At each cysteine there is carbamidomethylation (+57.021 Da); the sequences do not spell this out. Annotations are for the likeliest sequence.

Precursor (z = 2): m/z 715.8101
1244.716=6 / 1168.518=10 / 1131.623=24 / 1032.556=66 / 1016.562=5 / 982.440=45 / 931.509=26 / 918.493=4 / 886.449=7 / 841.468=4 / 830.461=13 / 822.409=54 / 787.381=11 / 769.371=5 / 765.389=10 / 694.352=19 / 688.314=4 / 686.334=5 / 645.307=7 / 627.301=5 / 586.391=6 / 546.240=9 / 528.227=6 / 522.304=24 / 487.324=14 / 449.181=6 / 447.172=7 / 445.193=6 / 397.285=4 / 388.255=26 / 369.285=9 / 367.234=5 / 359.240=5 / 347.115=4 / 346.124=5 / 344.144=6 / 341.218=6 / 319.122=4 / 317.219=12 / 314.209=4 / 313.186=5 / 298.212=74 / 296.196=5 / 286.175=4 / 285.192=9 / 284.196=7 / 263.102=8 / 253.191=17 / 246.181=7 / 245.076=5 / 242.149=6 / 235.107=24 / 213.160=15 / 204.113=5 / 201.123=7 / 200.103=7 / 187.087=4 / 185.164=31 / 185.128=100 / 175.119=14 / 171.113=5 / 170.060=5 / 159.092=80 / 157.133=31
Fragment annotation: 159.092 -> imm. W; 175.119 -> y1; 235.107 -> a2; 263.102 -> b2; 359.240 -> y3; 449.181 -> b3; 522.304 -> y4; 694.352 -> y6; 765.389 -> y7; 822.409 -> y8; 982.440 -> y9; 1168.518 -> y10
Match: DFWCGAGDYAIR, probability 0.99
Mods: only the fixed ones
Error: -2.0 ppm
Explained intensity: 31%
Protein: Uncharacterized protein (SPO3652, Q5LMB1)
Residues: 90-101
Protein's organism: Ruegeria pomeroyi
Order not fixed by the main ion series: D1-F2, G7-D8, A10-I11
Looks chimeric with: LALVTTDEVVAAVK (2+, m/z 714.92): 185.128 -> b2; 246.181 -> y2; 298.212 -> b3; 317.219 -> y3; 388.255 -> y4; 487.324 -> y5; 586.391 -> y6; 830.461 -> y8; 931.509 -> y9; 1032.556 -> y10; 1131.623 -> y11; 1244.716 -> y12

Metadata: Species listed for the study: Alteromonas macleodii and Ruegeria pomeroyi DSS-3. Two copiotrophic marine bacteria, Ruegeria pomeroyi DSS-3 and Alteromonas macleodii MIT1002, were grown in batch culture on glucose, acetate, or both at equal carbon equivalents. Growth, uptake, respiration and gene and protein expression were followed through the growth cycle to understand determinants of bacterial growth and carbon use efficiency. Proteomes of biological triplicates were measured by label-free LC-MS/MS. Sample conditions: strain: DSS-3; material: cells; medium: acetate. Proteins were subjected to digestion with trypsin. For these measurements the instrument was Orbitrap Fusion.